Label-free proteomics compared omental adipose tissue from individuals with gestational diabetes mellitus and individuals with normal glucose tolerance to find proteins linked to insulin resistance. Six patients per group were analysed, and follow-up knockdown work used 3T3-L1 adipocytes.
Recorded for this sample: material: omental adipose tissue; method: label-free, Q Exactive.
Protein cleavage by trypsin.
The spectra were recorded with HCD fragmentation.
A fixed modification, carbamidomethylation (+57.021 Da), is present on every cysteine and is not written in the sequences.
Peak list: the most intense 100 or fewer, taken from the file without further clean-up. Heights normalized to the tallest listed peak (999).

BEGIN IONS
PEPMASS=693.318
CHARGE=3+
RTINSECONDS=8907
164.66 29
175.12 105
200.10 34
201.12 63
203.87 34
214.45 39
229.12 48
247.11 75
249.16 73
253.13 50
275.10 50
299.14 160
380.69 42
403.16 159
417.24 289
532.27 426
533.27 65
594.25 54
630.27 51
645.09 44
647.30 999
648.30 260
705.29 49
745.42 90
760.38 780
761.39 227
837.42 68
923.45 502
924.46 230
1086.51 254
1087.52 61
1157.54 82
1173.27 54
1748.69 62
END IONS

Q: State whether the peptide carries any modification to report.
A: Yes. Modification entry: deamidation on N13.

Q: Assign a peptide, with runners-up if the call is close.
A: EYQLNDSAAYYLN(+0.98)DLER - high

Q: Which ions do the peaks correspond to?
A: y1 at 175.12, int(LN(+0.98)-28) at 201.12, int(LN(+0.98)) at 229.12, b2-18 at 275.10, y6^2 at 380.69, b3-18 at 403.16, y3 at 417.24, y4 at 532.27, y4+i at 533.27, y5-17 at 630.27, y5 at 647.30, y5+i at 648.30, y6 at 760.38, y6+i at 761.39, y7 at 923.45, y7+i at 924.46, y8 at 1086.51, y9 at 1157.54

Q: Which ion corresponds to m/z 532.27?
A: The peak at m/z 532.27 is y4: the last 4 residues (DLER), charge 1+.

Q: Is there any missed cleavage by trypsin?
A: Zero.